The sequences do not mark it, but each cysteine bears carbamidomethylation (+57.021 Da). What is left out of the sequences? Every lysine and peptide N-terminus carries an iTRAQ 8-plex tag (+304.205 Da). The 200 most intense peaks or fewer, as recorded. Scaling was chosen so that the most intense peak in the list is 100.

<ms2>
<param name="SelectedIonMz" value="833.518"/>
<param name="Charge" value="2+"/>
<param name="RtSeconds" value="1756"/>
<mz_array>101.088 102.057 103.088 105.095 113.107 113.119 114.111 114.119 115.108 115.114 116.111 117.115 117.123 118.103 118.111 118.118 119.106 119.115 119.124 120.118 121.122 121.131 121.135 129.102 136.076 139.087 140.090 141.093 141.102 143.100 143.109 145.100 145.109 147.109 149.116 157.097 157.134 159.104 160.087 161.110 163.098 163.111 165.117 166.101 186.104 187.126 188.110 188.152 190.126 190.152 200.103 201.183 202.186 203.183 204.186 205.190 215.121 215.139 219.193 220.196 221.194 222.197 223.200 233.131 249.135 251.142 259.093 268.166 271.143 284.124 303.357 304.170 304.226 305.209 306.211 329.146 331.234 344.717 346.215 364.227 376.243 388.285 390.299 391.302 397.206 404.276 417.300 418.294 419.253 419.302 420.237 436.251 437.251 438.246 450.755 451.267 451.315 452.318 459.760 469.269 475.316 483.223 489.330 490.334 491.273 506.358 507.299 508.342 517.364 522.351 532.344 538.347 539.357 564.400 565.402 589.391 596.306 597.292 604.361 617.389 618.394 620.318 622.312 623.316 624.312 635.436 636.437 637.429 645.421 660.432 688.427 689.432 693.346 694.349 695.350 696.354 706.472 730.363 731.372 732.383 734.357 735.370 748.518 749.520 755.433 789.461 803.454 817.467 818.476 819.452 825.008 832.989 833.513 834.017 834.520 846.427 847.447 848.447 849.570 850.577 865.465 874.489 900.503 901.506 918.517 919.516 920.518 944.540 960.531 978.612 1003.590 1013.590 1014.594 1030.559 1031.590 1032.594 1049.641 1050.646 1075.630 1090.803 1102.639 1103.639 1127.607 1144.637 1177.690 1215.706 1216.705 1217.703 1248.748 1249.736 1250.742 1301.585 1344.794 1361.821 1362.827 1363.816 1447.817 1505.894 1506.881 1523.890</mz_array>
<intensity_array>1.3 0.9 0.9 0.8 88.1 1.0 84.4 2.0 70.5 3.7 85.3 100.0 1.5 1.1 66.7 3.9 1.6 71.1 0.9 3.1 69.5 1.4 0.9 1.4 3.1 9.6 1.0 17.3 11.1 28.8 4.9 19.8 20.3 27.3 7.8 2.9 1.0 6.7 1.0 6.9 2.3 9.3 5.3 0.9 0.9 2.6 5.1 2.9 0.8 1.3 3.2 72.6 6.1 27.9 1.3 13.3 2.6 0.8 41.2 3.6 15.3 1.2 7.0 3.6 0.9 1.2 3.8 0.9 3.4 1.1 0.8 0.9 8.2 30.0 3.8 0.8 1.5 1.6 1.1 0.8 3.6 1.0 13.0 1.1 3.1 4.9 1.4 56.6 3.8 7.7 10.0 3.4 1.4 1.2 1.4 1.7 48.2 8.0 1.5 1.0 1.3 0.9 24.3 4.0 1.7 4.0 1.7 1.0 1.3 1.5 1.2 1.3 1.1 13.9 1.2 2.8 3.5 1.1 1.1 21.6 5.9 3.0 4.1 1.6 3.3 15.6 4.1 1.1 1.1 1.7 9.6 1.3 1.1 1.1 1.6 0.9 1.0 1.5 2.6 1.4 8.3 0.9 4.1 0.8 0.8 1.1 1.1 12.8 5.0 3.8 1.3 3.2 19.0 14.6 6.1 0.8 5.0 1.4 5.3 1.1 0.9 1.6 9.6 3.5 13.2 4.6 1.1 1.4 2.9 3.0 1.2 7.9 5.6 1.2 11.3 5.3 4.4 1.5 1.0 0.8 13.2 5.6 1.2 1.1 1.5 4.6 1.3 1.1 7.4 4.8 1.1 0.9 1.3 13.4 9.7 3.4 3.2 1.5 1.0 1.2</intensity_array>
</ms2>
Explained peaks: 451.315 = y1 +K; 564.400 = y2 +L; 635.436 = y3 +A; 748.518 = y4 +I; 849.570 = y5 +T; 978.612 = y6 +E; 1049.641 = y7 +A; 1177.690 = y8 +Q; 1248.748 = y9 +A; 418.294 = b1 +I; 489.330 = b2 +A; 617.389 = b3 +Q; 688.427 = b4 +A; 817.467 = b5 +E; 918.517 = b6 +T; 1031.590 = b7 +I; 1102.639 = b8 +A; 1215.706 = b9 +L; 900.503 = b6-H2O; 1013.590 = b7-H2O; 390.299 = a1; 589.391 = a3; 660.432 = a4; 825.008 = precursor-NH3++; 833.513 = precursor++; 329.146 = internal QAE; 305.209 = tag ion; 113.107 = reporter ion; 113.119 = reporter ion; 114.111 = reporter ion; 114.119 = reporter ion; 115.108 = reporter ion; 115.114 = reporter ion; 116.111 = reporter ion; 117.115 = reporter ion; 118.103 = reporter ion; 118.111 = reporter ion; 118.118 = reporter ion; 119.106 = reporter ion; 119.115 = reporter ion; 120.118 = reporter ion; 121.122 = reporter ion; 306.211 = tag ion isotope; 391.302 = a1 isotope; 452.318 = y1 isotope; 490.334 = b2 isotope; 565.402 = y2 isotope; 618.394 = b3 isotope; 636.437 = y3 isotope; 689.432 = b4 isotope; 749.520 = y4 isotope; 818.476 = b5 isotope; 834.017 = precursor++ isotope; 834.520 = precursor++ 2nd isotope; 850.577 = y5 isotope; 901.506 = b6-H2O isotope; 919.516 = b6 isotope; 920.518 = b6 2nd isotope; 1014.594 = b7-H2O isotope; 1032.594 = b7 isotope; 1050.646 = y7 isotope; 1103.639 = b8 isotope; 1216.705 = b9 isotope; 1217.703 = b9 2nd isotope
Likeliest peptide: IAQAETIALK, 99%
Modified residues: only the fixed ones
Chemical formula: C61[13C]14H132N18[15N]2O21
Calculated mass: 1665.0286 Da
Intensity explained: 64%
Backbone bonds with an ion: 9 of 9
Protein match: Nitrilase homolog (MAE_51130, B0JX48)
Protein positions: 55-64
Residues the ladder does not order: none

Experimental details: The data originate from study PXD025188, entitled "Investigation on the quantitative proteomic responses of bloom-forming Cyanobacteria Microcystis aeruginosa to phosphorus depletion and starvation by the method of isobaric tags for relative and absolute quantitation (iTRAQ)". This one is from Microcystis aeruginosa. Sample conditions: strain: FACHB-905; material: cells; medium: BG-11 with varied phosphorus; time: 7 days; mixed conditions: phosphorus 5.4 mg/L (2 replicates), 0.054 mg/L (3 replicates), 0 mg/L (3 replicates); fraction: SCX fraction 6. Digest: trypsin. Measured on Q Exactive HF (HCD).